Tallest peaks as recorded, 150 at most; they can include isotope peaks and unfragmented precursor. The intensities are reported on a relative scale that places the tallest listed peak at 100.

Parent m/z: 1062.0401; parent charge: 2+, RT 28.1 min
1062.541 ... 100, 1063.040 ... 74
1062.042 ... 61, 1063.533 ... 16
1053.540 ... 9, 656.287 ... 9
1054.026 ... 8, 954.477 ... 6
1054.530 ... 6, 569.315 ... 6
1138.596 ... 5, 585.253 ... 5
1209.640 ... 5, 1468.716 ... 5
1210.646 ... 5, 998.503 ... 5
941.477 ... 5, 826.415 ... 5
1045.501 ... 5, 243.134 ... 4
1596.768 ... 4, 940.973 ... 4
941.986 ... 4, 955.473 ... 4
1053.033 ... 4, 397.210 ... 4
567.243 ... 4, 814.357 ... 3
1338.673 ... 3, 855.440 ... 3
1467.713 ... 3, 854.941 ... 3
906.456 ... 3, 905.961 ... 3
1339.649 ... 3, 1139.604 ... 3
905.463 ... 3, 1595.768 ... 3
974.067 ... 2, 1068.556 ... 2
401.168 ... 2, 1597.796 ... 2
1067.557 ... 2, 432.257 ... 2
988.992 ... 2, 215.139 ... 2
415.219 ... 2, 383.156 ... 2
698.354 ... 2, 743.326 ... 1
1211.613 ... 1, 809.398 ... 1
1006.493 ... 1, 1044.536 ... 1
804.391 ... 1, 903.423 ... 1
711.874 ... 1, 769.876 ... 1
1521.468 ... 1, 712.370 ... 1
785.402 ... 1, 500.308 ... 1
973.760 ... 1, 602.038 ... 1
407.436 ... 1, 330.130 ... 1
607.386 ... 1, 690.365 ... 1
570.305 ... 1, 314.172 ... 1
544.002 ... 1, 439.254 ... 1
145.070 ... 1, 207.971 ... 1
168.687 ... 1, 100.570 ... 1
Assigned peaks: y3 +REK 432.26; y4 +H 569.32; y5 +E 698.35; y6 +Q 826.42; y7 +Q 954.48; y8 +I 1067.56; y9 +A 1138.60; y10 +A 1209.64; y11 +E 1338.67; y12 +E 1467.71; y13 +Q 1595.77; y14^2 +L 854.94; y15^2 +T 905.46; y16^2 +A 940.97; b2 +LE 243.13; b3 +A 314.17; b4 +T 415.22; b7 +LQE 785.40; b17^2 988.99; y6-17 809.40; b4-18 397.21; a2 215.14; parent-18^2 1053.03; parent-17^2 1053.54; parent^2 1062.04; internal-EEA 330.13; internal-EEAA 401.17; y14^2 M+1 855.44; y15^2 M+1 905.96; y15^2 M+2 906.46; y16^2 M+1 941.48; y16^2 M+2 941.99; y7 M+1 955.47; parent^2 M+1 1062.54; parent^2 M+2 1063.04; parent^2 M+3 1063.53; y8 M+1 1068.56; y9 M+1 1139.60; y10 M+1 1210.65; y12 M+1 1468.72; y13 M+1 1596.77
Assignment: LEATLQEEAAIQQEHREK
Confidence in the match: confident, 99%
Also possible: none found
Formula: C89H147N27O33; Calculated monoisotopic mass: 2122.0655 Da; Precursor error: +0.1 ppm; Explained intensity: 83%; From protein: Mitochondrial proton/calcium exchanger protein (LETM1, O95202); Location: 466-483; Protein's organism: Homo sapiens

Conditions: The specimen is from Homo sapiens. The sample: method: Q Exactive, LC-MS/MS. enzyme=trypsin. Fragmentation type: HCD.